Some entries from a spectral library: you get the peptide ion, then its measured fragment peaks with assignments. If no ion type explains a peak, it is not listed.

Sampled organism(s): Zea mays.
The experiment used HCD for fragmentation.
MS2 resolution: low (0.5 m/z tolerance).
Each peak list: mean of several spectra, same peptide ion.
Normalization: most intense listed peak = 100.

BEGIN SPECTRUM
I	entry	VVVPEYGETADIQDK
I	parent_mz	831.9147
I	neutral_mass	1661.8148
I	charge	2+
       m/e  INTENSITY assignment
    130.14          6   y(1)-NH3
    136.03          7 immonium Y
    147.08         10       y(1)
    171.18         46       a(2)
    199.17        100       b(2)
    244.16          6   y(2)-H2O
    262.18         12       y(2)
    298.27          8       b(3)
    372.30          6   y(3)-H2O
    373.26          8   y(3)-NH3
    390.26         20       y(3)
    503.38         17       y(4)
    504.39          5 y(4) isotope
    618.44         11       y(5)
    619.35          6 y(5) isotope
    659.37          7       a(6)
    674.51         10 y(12)-H2O++
    683.61         74    y(12)++
    689.47         12       y(6)
    790.50         19       y(7)
    791.51          6 y(7) isotope
    919.52         10       y(8)
    976.52         43       y(9)
    977.56         12 y(9) isotope
   1017.52          7      a(10)
   1122.59         14  y(10)-NH3
   1139.58         55      y(10)
   1140.59         20 y(10) isotope
   1268.64         15      y(11)
   1269.62          7 y(11) isotope
   1365.71         55      y(12)
   1366.72         37 y(12) isotope
   1464.83          5      y(13)
END SPECTRUM
ID confidence: 99%

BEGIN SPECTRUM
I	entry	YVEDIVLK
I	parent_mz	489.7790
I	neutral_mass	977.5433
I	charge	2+
       m/e  INTENSITY assignment
    129.13         14   y(1)-H2O
    147.07         20       y(1)
    235.20        100       a(2)
    245.09         11   b(2)-H2O
    260.17         23       y(2)
    263.09         12       b(2)
    359.24         20       y(3)
    360.36          6 y(3) isotope
    472.33         11       y(4)
    587.43          7       y(5)
    698.45         11   y(6)-H2O
    716.47         35       y(6)
    717.45         12 y(6) isotope
    815.52         18       y(7)
    816.49          7 y(7) isotope
END SPECTRUM
ID confidence: 99%

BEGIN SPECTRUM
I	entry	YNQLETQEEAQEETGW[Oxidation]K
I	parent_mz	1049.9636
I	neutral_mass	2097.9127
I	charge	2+
       m/e  INTENSITY assignment
    278.10         57       b(2)
    331.18         80   y(2)-H2O
    388.12         39 b(3)-H2O or y(3)-H2O
    406.06        100 b(3) or y(3)
    502.28         20   b(4)-NH3
    507.23         44       y(4)
    519.21         21       b(4)
    620.23         20       a(5)
    631.21         18   b(5)-NH3
    636.25         36       y(5)
    747.30         21   y(6)-H2O
    749.25         21       b(6)
    765.39         33       y(6)
    876.33         24   y(7)-NH3
    893.37         37       y(7)
    964.32         30       y(8)
   1075.50         17   y(9)-H2O
   1093.49         49       y(9)
   1222.51         29      y(10)
   1350.53         16      y(11)
   1451.64         41      y(12)
   1452.66         23 y(12) isotope
   1580.79         23      y(13)
   1581.68         16 y(13) isotope
END SPECTRUM
ID confidence: 95%

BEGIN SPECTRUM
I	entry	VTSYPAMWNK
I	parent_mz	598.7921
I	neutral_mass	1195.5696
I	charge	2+
       m/e  INTENSITY assignment
    130.20          7   y(1)-NH3
    173.17         43       a(2)
    183.14         20   b(2)-H2O
    201.18         28       b(2)
    261.21         15       y(2)
    373.85         22     y(6)++
    423.29          5       a(4)
    447.31         23       y(3)
    578.34         15       y(4)
    579.35          4 y(4) isotope
    601.37          8   b(6)-H2O
    649.38         12       y(5)
    746.44        100       y(6)
    747.42         29 y(6) isotope
    996.54         33       y(8)
    997.56         10 y(8) isotope
   1097.58         10       y(9)
   1098.61          3 y(9) isotope
END SPECTRUM
ID confidence: 99%